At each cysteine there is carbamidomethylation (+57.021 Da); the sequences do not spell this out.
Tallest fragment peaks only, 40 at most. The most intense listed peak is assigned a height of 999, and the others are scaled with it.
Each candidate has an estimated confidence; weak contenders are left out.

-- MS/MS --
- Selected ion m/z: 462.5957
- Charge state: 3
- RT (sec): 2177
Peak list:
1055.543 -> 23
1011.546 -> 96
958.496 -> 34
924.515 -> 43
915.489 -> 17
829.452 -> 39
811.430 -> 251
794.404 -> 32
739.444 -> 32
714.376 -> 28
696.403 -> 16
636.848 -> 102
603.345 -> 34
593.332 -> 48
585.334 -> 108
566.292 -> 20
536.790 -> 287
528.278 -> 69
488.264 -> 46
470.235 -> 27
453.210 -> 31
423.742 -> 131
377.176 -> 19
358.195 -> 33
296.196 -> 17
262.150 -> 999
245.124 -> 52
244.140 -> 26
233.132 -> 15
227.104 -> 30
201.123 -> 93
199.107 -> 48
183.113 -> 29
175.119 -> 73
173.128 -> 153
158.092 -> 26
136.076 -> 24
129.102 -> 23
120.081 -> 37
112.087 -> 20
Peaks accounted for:
mz,ion
175.119,y1+ +R
262.150,y2+ +S
377.176,y3+ +D
603.345,y5+ +LL
423.742,y7++ +SR
488.264,y8++ +E
536.790,y9++ +P
358.195,y9+++
593.332,y10++ +I
636.848,y11++ +S
201.123,b2+ +LS
158.092,y1-NH3+
244.140,y2-H2O+
245.124,y2-NH3+
585.334,y5-H2O+
829.452,y7-NH3+
958.496,y8-NH3+
1055.543,y9-NH3+
528.278,y9-NH3++
183.113,b2-H2O+
296.196,b3-H2O+
173.128,a2+
199.107,internal PE-CO
227.104,internal PE
470.235,internal PESR
696.403,internal PESRLL
112.087,imm. R-NH3
First choice: LSIPESRLLDSR
Confidence: confident
Modifications: none; Chemical formula: C59H104N18O20; Calculated monoisotopic mass: 1384.7674 Da; Error: -1.6 ppm; Cleavages seen: 9 of 11; Measured neutral mass: 1384.765 Da; Order not fixed by the main ion series: S6-R7

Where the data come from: Conditions of this sample: run type: standard. Frag. method: HCD. Material: synthetic peptides.